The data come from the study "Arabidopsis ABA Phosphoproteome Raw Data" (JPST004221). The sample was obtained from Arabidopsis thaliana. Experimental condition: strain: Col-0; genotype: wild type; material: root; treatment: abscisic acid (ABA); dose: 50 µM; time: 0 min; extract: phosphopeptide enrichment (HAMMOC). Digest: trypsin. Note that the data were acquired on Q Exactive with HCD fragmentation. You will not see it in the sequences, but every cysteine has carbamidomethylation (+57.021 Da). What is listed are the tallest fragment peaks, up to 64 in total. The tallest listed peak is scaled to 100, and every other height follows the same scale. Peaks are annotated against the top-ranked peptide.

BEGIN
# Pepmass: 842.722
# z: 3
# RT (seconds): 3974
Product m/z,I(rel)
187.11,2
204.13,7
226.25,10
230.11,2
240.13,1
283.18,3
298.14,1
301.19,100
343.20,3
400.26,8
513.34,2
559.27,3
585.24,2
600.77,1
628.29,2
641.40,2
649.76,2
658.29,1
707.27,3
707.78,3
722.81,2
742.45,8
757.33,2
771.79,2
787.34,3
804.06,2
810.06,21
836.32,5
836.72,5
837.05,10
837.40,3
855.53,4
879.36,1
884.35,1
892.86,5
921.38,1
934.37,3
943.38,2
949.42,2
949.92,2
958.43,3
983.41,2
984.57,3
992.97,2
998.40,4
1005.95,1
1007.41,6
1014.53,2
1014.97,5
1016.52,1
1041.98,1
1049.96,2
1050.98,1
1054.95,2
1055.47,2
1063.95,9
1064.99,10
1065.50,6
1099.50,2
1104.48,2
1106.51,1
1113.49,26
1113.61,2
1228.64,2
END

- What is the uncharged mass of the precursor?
  Using (m/z − 1.00728) × 3, the mass is 2525.144 Da.

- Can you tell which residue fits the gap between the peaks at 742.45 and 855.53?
  It works out to 113.08, which fits leucine or isoleucine (L/I) (residue mass 113.08).

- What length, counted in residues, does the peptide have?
  Number of residues: 22.

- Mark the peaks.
  y2 +GK (204.13), y3 +P (301.19), y4 +V (400.26), y5 +L (513.34), y6 +Q (641.40), y7 +T (742.45), y8 +L (855.53), y9 +E (984.57), y10 +E (1113.61), y11 +D (1228.64), b2 +VS (187.11), b5 +EKD (559.27), b8 +S[+79.9663]EK (983.41), b10 2+ +GE (585.24), b11 2+ +E (649.76), b12 2+ +D (707.27), b13 2+ +E (771.79), b14 2+ +E (836.32), b15 2+ +L (892.86), b16 2+ +T (943.38), b17 2+ +Q (1007.41), b18 2+ +L (1063.95), b19 2+ +V (1113.49), y3-H2O (283.18), y18-H3PO4 2+ (992.97), b3-H2O (298.14), b6-H3PO4 (628.29), b7-H3PO4 (757.33), b11-H3PO4 2+ (600.77), b12-H3PO4 2+ (658.29), b13-H3PO4 2+ (722.81), b14-H3PO4 2+ (787.34), b16-H2O 2+ (934.37), b17-H3PO4 2+ (958.43), b17-H2O 2+ (998.40), b18-H3PO4 2+ (1014.97), b18-H2O 2+ (1054.95), b19-H2O 2+ (1104.48), parent-H3PO4 3+ (810.06), parent-H2O 3+ (836.72), parent-NH3 3+ (837.05), int TQ (230.11), int LTQ (343.20), b12 2+ isotope (707.78)

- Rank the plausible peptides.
  1. VSEKDS[+79.9663]EKGEEDEELTQLVPGK	almost certain

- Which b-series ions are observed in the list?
  b2, b5, b8, b10, b11, b12, b13, b14, b15, b16, b17, b18 and b19.

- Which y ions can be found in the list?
  y2, y3, y4, y5, y6, y7, y8, y9, y10 and y11.

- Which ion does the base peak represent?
  Ion y3 is the peak at m/z 301.19: the last 3 residues (PGK), charge 1+.